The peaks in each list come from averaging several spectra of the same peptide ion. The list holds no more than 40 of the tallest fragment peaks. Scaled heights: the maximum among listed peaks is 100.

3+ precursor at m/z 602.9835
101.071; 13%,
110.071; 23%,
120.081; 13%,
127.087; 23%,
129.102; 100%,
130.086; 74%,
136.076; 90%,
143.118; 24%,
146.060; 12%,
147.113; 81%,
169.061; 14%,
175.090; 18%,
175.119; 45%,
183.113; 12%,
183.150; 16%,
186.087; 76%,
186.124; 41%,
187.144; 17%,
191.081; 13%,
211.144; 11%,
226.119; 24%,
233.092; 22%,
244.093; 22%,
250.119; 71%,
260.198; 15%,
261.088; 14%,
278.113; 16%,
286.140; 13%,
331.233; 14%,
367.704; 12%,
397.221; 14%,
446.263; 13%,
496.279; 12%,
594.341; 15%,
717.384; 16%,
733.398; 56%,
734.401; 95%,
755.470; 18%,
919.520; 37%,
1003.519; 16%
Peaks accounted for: 147.113 y1 +K, 260.198 y2 +I, 331.233 y3 +A, 594.341 y11^2, 278.113 b2 +NY, 129.102 y1-18, 130.086 y1-17, 261.088 b2-17, 250.119 a2, 101.071 imm Q, 136.076 imm Y
First choice: NYDQVPANKPIVDAIK and a sodium ion in place of a proton (+21.982 Da), position not fixed by the fragments
Probability correct: 90%
Protein's organism: Escherichia coli

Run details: The sample material stems from Escherichia coli. Acquired with HCD fragmentation.